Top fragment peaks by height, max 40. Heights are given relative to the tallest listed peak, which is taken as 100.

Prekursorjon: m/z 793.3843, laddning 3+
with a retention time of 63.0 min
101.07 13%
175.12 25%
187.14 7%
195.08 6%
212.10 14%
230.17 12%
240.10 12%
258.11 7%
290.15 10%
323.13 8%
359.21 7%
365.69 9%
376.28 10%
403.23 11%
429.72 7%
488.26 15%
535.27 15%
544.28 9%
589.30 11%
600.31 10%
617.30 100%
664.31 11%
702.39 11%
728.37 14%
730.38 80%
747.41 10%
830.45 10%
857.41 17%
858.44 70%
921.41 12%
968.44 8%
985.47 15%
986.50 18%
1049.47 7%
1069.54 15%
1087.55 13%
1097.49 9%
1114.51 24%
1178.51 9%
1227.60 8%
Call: [+229.1629]-EEELQQTLQ[+0.9840]QEQNM[+15.9949]LDR (more likely than not, 80%) or [+229.1629]-EEELQQTLQQEQNM[+15.9949]LDR via the M+1 peak (less likely, 15%)
A deamidated peptide is hard to tell from a heavier isotope of the unmodified one.
From protein: Plectin (Plec, Q9QXS1)
Protein's organism: Mus musculus
Annotation for the leading candidate: imm Q at 101.07, y1 at 175.12, whole tag at 230.17, Q[+0.9840]Q internal at 258.11, y2 at 290.15, b1 at 359.21, y3 at 403.23, b2 at 488.26, a3 at 589.30, y5-CH4SO at 600.31, b3 at 617.30, y5 at 664.31, a4 at 702.39, y6-CH4SO at 728.37, b4 at 730.38, a5 at 830.45, y7-CH4SO at 857.41, b5 at 858.44, y7 at 921.41, y8-CH4SO at 985.47, b6 at 986.50, y8 at 1049.47, b7-H2O at 1069.54, b7 at 1087.55, y9-CH4SO at 1114.51, y9 at 1178.51, y10-CH4SO at 1227.60

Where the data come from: The sample is from Mus musculus. Digestion: trypsin. The instrument was Orbitrap Fusion Lumos.